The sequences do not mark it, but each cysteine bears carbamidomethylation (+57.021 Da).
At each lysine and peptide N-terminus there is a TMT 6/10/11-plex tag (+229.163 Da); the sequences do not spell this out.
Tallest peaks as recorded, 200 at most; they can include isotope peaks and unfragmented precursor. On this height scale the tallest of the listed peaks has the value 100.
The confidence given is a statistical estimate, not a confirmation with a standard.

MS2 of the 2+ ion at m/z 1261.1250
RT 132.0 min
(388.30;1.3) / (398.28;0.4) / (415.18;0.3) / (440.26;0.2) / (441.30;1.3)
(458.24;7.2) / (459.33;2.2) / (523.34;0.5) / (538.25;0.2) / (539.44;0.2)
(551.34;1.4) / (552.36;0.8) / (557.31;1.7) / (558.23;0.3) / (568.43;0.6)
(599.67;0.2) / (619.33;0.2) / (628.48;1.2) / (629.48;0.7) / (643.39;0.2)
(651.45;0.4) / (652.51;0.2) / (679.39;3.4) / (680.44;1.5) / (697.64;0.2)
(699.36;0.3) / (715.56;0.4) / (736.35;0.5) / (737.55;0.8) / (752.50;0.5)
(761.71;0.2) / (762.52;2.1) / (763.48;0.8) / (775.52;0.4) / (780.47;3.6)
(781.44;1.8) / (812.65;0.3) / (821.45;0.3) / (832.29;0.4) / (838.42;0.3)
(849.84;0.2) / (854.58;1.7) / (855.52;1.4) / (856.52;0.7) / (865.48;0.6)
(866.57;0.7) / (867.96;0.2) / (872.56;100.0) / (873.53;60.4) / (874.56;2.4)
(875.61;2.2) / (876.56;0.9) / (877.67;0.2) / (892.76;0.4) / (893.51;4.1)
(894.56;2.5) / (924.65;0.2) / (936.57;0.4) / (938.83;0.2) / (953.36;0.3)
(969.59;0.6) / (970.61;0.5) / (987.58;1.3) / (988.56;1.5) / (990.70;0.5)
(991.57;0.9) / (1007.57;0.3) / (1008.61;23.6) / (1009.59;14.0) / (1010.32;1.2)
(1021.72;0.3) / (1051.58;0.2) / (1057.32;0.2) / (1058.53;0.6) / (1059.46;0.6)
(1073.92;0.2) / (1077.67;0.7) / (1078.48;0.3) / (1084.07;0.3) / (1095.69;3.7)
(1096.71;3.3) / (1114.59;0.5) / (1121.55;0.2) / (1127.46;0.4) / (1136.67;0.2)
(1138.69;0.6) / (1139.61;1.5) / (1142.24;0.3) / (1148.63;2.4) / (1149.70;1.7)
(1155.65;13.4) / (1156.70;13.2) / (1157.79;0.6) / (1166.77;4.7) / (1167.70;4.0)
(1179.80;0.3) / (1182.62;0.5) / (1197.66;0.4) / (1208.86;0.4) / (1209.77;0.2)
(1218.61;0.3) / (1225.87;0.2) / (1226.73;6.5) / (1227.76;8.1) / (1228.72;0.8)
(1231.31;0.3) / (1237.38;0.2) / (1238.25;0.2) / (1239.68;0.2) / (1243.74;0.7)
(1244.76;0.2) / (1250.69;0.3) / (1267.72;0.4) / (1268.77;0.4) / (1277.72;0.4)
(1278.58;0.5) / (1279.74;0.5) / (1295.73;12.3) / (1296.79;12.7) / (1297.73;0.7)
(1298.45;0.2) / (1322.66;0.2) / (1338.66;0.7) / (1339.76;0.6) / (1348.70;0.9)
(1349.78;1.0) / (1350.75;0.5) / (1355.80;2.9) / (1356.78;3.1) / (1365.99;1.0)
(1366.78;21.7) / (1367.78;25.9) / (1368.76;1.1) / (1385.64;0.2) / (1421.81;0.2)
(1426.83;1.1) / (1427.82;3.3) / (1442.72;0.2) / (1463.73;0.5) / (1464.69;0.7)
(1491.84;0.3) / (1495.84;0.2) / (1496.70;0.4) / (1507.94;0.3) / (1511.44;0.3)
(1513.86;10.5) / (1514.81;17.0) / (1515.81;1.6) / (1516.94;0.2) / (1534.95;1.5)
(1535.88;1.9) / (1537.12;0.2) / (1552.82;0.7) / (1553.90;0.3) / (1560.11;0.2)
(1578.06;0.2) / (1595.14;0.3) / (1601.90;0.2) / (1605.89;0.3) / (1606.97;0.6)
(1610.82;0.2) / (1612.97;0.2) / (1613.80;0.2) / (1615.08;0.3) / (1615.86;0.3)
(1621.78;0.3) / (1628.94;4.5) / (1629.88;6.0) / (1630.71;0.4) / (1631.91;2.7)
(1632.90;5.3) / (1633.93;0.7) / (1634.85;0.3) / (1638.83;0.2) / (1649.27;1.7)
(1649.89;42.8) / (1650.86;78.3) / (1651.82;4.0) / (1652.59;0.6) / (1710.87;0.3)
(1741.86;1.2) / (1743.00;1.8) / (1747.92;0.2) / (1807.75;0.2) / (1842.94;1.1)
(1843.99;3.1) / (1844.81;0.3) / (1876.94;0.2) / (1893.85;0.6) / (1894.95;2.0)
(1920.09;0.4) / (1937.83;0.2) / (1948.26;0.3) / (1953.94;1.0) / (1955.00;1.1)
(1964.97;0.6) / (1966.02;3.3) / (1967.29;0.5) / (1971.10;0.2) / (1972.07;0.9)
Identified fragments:
y4 458.24
y8 872.56
y11 1155.65
y12 1226.73
y13 1355.80
y15 1513.86
y16 1628.94
b4 679.39
b5 780.47
b6 893.51
b7 1008.61
b8 1095.69
b9 1166.77
b10 1295.73
b11 1366.78
b14 1649.89
b5-H2O 762.52
b9-H2O 1148.63
b14-H2O 1631.91
b14-NH3 1632.90
y4 M+1 459.33
b4 M+1 680.44
b5 M+1 781.44
y8 M+1 873.53
b6 M+1 894.56
b7 M+1 1009.59
b9 M+1 1167.70
b14-NH3 M+1 1633.93
Top hit: SAYQTIDSAEAPADPFAVPEGR
Assignment confidence: near certain, 99%
Runners-up: none
Calculated mass: 2520.2335 Da | Precursor mass error: +0.8 ppm | Backbone bonds with an ion: 10 of 21 | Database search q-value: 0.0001 | Protein: Type-1 angiotensin II receptor-associated protein (AGTRAP, Q6RW13) | Residues: 131-152 | Taxon: Homo sapiens

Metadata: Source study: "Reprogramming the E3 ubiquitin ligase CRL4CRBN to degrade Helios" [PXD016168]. Origin (species): Homo sapiens. Sample details: run type: fraction series; strain: Jurkat; material: cells; health: T-cell acute lymphoblastic leukemia cell line; time: 4 hours; tmt channels: vehicle (DMSO) x3, ALV1 1 µM, ALV2 1 µM; fraction: 12. The peptides come from proteins digested with trypsin. Spectra were acquired by CID fragmentation; the instrument was Orbitrap Fusion Lumos. Fragment tolerance: 0.5 m/z.